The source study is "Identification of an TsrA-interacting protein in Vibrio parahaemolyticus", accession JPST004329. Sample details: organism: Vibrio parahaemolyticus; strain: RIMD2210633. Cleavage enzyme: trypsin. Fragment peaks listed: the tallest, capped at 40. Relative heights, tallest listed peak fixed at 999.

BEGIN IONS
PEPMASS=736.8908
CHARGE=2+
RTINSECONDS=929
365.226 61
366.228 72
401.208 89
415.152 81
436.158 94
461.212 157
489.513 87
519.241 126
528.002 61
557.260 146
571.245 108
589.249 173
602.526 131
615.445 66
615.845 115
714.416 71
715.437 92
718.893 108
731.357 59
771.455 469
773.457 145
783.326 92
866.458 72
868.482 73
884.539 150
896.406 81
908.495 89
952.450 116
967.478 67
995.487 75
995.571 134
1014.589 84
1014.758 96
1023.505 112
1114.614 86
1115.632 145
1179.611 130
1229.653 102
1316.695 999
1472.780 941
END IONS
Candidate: GVSDTELGHVLAFK - 70%; alternatively GVSDTELGHVIAFK - 25%
Mass alone cannot separate the I and L versions.
Observed mass: 1471.767 Da
What each peak is (top candidate): 1316.695 y(12) | 1472.780 parent | 771.455 y(7) | 589.249 b(6) | 884.539 y(8) | 995.571 y(9)-18 | 1179.611 b(12) | 571.245 b(6)-18 | 1229.653 y(11) | 401.208 TELG internal | 1114.614 y(10) | 896.406 b(9) | 995.487 b(10) | 714.416 y(6)